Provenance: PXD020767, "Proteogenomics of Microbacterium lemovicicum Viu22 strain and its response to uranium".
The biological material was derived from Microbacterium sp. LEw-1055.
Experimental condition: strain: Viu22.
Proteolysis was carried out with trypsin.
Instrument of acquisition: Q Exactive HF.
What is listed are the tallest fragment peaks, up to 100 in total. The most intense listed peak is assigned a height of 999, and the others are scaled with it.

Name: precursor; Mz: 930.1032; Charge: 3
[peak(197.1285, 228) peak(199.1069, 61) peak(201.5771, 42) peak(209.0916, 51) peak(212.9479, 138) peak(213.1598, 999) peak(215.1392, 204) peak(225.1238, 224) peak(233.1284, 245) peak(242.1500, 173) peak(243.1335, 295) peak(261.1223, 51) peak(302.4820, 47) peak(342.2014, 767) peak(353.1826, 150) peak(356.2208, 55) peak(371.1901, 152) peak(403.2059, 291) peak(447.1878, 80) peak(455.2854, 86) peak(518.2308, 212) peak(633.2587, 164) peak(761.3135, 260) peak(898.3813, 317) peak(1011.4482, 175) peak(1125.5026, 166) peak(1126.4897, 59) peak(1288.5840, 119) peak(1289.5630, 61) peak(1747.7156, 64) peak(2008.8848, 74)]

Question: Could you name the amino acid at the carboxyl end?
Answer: Residue: arginine (R).

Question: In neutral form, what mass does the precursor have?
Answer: Take the m/z, subtract 1.00728, multiply what remains by 3, and you get 2787.288 Da.

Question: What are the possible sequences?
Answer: VIELQPTPYGEC[Carbamidomethyl]LYNLHQDDNNR - 0.99

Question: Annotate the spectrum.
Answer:
y3: 403.2059
y4: 518.2308
y5: 633.2587
y6: 761.3135
y7: 898.3813
y8: 1011.4482
y9: 1125.5026
y10: 1288.5840
y14: 1747.7156
b2: 213.1598
b3: 342.2014
b4: 455.2854
internal-PT: 199.1069
internal-IE-CO: 215.1392
internal-IE-H2O: 225.1238
internal-PY-CO: 233.1284
internal-LQ: 242.1500
internal-IE: 243.1335
internal-PY: 261.1223
internal-ELQ-H2O: 353.1826
internal-ELQ: 371.1901
internal-PYGE: 447.1878

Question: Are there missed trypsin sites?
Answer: No.

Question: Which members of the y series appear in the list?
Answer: y3, y4, y5, y6, y7, y8, y9, y10 and y14.